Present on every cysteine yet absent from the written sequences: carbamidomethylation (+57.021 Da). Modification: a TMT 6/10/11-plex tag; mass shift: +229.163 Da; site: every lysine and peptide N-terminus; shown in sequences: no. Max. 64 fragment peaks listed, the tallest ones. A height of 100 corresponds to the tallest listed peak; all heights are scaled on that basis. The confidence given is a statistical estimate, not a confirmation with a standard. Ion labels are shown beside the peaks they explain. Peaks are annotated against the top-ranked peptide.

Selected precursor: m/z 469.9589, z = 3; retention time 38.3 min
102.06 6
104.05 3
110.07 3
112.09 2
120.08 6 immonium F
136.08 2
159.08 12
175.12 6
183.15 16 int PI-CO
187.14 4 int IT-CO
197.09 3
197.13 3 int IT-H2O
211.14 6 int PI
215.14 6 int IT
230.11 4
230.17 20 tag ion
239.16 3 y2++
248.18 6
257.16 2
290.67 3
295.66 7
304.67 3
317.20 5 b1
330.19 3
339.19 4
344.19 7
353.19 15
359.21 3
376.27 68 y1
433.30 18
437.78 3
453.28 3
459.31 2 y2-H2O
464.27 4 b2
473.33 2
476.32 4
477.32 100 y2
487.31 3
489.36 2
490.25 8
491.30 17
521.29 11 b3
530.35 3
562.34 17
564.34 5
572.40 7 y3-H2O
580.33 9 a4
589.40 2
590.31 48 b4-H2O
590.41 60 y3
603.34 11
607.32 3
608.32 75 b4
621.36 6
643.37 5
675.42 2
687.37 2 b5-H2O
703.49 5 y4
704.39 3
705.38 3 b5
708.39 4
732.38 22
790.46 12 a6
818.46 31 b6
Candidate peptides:
1. SFGSPIITK [99%]
Modifications: only the fixed ones
Molecular formula: C60[13C]8H112N12[15N]2O17
Mass error: +0.7 ppm
Share of listed intensity explained: 68%
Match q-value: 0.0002
Source protein: Chaperonin GroEL (groL, A0A6P1ZMB9)
Position in protein: 42-50
Taxon: Oceanidesulfovibrio marinus
Neutral mass: 1406.855 Da
Stretches of unproven order: none
Probably mixed in: EMLEIADK (3+), giving b2 490.25, y2 491.30, y3 562.34, b3 603.34, y4 675.42, b4 732.38

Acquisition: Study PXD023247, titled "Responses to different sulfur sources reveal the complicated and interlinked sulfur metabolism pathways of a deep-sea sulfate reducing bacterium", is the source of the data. Taxonomy: Oceanidesulfovibrio marinus. Sample conditions: run type: fraction series; strain: CS1; material: cells. Proteins were proteolysed with trypsin. MS2 spectra: HCD, acquired on Q Exactive Plus.